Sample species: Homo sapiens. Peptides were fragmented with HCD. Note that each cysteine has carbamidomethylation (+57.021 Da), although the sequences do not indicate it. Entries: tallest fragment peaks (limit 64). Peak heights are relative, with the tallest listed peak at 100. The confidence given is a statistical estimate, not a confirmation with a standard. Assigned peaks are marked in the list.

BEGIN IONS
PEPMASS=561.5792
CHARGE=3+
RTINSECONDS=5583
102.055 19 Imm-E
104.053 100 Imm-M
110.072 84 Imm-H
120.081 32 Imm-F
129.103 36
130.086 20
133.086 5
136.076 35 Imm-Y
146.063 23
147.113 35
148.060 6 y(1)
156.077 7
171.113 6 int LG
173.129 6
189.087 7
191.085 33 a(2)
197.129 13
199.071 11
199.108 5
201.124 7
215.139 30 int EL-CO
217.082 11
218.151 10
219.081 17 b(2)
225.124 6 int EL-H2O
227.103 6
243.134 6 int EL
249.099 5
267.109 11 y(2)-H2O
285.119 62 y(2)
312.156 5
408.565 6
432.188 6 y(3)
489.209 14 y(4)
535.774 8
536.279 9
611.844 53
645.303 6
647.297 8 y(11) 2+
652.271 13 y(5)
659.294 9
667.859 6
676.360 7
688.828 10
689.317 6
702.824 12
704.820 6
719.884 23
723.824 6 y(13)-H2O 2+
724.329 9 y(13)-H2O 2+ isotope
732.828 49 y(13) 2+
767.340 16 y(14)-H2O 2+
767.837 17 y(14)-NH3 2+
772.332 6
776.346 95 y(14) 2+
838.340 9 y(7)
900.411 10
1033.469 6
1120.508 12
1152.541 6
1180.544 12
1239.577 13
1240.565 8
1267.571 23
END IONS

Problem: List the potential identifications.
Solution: MSGNGRELGEYGFHE (almost certain)

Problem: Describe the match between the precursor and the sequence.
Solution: Against the calculated m/z of 561.5791, the error is +0.2 ppm.

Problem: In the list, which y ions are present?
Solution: y1, y2, y3, y4, y5, y7, y11, y13 and y14.

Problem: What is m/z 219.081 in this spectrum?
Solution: That peak, m/z 219.081, is b(2): the first 2 residues (MS), charge 1+.

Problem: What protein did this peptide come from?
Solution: Aldehyde dehydrogenase 1A1 (ALDH1A1, P00352), residues 471 to 485.